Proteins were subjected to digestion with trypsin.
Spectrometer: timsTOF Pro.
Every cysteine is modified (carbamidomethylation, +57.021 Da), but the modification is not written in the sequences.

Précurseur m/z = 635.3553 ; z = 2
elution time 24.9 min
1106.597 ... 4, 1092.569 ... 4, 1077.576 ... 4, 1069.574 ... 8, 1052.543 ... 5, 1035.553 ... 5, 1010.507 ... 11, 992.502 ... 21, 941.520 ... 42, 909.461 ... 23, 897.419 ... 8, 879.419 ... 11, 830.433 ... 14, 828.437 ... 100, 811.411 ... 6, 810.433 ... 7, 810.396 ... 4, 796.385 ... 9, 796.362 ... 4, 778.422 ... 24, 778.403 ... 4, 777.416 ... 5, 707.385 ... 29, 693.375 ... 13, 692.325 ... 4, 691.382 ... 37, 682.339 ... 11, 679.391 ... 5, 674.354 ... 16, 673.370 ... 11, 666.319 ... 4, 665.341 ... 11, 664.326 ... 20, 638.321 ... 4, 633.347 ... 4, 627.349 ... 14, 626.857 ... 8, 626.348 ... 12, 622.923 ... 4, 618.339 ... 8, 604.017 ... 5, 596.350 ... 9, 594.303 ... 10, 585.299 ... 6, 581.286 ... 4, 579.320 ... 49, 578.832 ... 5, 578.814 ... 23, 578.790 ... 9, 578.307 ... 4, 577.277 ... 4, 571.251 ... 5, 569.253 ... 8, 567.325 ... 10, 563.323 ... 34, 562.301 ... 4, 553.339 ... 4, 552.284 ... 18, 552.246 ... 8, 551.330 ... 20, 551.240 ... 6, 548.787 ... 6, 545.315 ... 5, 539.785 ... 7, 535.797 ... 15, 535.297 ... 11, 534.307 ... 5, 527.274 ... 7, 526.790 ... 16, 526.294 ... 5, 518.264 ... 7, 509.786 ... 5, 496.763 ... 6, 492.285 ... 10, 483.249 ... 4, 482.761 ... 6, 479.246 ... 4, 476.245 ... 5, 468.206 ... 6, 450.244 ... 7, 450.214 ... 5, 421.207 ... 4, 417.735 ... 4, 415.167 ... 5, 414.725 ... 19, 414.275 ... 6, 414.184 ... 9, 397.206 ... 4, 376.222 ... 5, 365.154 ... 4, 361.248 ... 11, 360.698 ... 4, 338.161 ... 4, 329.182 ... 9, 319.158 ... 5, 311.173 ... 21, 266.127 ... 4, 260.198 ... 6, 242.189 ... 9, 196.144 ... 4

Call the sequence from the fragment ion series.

A precursor at m/z 635.3553 with charge 2+ means a neutral mass of 1268.696 Da.

y series, C-terminal end first, starting from the mass of water plus a proton (19.018):
y2 260.198: +241.180 = a gap (could be K + L/I, in either order)
y3 361.248: +101.050 = T
y4 492.285: +131.037 = M
y5 563.323: +71.038 = A
y6 691.382: +128.059 = Q
y7 828.437: +137.055 = H
y8 941.520: +113.083 = L/I
y9 1069.574: +128.054 = Q
Step from the final y ion to the whole peptide (MH+): 200.13 = a gap (could be L/I + S, or T + V, in either order)

Take a proton (1.007) as the start and read the b series from the N-terminus:
b ion 329.182: +328.175 = unidentified residues
b ion 579.320: +250.138 = a gap (could be H + L/I, in either order)
b ion 707.385: +128.065 = Q
b ion 778.422: +71.037 = A
b ion 909.461: +131.039 = M
b ion 1010.507: +101.046 = T
From the final b ion to the full peptide (MH+, water subtracted): 241.19 = a gap (could be K + L/I, in either order)

Together the steps give [gap 200.13]QLHQAMT[gap 241.180], with each open stretch written as its mass. L stands for leucine or isoleucine, which have the same mass.

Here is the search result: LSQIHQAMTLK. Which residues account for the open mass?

200.13: LS, 200.116 by calculation
241.180: LK, 241.179 by calculation
Total: 1268.691 Da calculated, 1268.696 Da from the precursor.

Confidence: 99%
Assignments:
mz,ion
828.437,y7
579.320,b5
941.520,y8
691.382,y6
563.323,y5
707.385,b6
778.422,b7
578.814,y10(2+)
909.461,b8
311.173,b3-H2O
992.502,b9-H2O
551.330,a5
414.725,y7(2+)
526.790,y9-NH3(2+)
674.354,y6-NH3
626.348,prec-H2O(2+)
1010.507,b9
361.248,y3
535.297,y9(2+)
673.370,y6-H2O
492.285,y4
242.189,y2-H2O
329.182,b3
1069.574,y9
810.433,y7-H2O
450.244,int(IHQA)
468.206,int(HQAM)
260.198,y2
811.411,y7-NH3
545.315,y5-H2O
679.391,a6
526.294,y9-H2O(2+)
1052.543,y9-NH3
266.127,int(HQ)
562.301,b10(2+)